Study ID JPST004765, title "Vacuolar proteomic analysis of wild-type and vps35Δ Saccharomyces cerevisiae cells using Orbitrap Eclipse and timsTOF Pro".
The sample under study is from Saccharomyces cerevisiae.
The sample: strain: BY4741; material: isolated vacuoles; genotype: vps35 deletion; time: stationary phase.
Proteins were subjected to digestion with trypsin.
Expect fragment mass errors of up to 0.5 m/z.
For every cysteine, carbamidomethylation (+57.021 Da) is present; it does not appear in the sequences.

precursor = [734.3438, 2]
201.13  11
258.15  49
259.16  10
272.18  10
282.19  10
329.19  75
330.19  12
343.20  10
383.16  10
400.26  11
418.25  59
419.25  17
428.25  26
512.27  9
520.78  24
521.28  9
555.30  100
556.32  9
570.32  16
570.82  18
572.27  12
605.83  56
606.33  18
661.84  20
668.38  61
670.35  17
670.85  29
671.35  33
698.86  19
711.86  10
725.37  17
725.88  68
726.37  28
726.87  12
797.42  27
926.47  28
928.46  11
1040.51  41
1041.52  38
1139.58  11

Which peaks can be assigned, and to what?
b3 258.15
y2-NH3 272.18
b4 329.19
a5 or y3-H2O 400.26
y3 418.25
y3 iso1 419.25
b5 428.25
y8++ 520.78
y4 555.30
y4 iso1 556.32
y9++ 570.32
y10++ 605.83
y5 668.38
y11++ 670.35
b7 671.35
y12++ 698.86
p-H2O++ 725.37
y6 797.42
y7 926.47
y8 1040.51
y9 1139.58

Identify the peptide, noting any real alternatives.
AGEAVNEELHENR, 99%